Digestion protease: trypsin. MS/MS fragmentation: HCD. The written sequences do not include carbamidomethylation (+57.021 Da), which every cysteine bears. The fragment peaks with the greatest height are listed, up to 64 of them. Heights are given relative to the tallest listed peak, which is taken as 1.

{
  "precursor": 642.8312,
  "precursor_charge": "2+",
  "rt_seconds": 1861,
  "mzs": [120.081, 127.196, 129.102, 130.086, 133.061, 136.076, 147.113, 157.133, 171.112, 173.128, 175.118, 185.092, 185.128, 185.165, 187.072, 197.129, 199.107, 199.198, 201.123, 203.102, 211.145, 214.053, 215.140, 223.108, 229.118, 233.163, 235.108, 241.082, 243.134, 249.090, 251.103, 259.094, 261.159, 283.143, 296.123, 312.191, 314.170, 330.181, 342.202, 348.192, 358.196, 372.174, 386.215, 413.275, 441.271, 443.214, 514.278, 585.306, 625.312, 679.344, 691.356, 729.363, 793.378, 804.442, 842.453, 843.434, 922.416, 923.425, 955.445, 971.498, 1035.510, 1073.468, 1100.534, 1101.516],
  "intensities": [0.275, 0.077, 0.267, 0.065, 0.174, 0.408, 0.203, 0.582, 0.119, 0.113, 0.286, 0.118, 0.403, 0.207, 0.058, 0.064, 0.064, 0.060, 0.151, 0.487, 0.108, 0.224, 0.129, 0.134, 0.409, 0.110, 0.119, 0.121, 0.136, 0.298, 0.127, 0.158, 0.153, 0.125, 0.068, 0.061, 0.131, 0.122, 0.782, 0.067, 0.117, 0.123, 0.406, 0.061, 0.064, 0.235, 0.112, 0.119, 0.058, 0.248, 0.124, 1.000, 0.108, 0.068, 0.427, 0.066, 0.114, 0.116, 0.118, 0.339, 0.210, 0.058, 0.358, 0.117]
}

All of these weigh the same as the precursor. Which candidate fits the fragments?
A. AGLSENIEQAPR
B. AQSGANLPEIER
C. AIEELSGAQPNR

C

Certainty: 99%
Peak annotations:
| m/z | ion |
|---|---|
| 175.118 | y1 |
| 386.215 | y3 |
| 514.278 | y4 |
| 585.306 | y5 |
| 729.363 | y7 |
| 842.453 | y8 |
| 971.498 | y9 |
| 1100.534 | y10 |
| 185.128 | b2 |
| 314.170 | b3 |
| 443.214 | b4 |
| 625.312 | b6-H2O |
| 157.133 | a2 |
| 372.174 | IEE internal |